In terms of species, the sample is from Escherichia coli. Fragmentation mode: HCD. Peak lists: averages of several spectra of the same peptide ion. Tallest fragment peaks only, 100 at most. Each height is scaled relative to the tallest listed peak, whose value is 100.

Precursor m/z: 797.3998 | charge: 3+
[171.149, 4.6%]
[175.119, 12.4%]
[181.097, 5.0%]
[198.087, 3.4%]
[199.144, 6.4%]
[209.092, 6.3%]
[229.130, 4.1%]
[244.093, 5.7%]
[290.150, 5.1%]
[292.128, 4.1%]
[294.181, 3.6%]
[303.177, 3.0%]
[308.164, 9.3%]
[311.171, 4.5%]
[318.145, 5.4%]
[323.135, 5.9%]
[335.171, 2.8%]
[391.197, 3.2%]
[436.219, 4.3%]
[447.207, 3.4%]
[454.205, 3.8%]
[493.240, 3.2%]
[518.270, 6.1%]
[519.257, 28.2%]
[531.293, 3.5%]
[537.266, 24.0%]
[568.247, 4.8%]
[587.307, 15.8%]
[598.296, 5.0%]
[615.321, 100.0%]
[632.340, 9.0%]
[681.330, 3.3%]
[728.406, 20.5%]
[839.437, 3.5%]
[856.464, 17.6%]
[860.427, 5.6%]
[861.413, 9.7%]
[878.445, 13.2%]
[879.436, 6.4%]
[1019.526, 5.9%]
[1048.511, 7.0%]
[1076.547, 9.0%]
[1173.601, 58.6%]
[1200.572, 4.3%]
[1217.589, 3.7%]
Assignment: Q(-17.03)PINTLNNPNQPGYQIPSQQR (high)
Theoretical neutral mass: 2389.1775 Da | Intensity explained: 85% | Cleavages seen: 13 of 20 | Protein's organism: Escherichia coli | Order not shown by the fragments: Q1-P2, I3-N4, L6-N8, P9-Q11, S18-Q19
Fragment matches: 615.32 is y5, 1173.60 is y10, 519.26 is b5-H2O, 537.27 is b5, 728.41 is y6, 856.46 is y7, 587.31 is y10(2+), 878.45 is b8, 175.12 is y1, 861.41 is b8-NH3, 308.16 is y5(2+), 632.34 is b6-H2O, 1076.55 is y9, 879.44 is b8 isotope, 209.09 is b2, 518.27 is y4, 1019.53 is y8, 860.43 is b8-H2O, 318.15 is internal PGY, 598.30 is y5-NH3, 181.10 is a2, 436.22 is b4, 1200.57 is b11-NH3, 292.13 is internal YQ, 454.21 is internal NPNQ, 1217.59 is b11, 294.18 is a3, 839.44 is y7-NH3, 303.18 is y2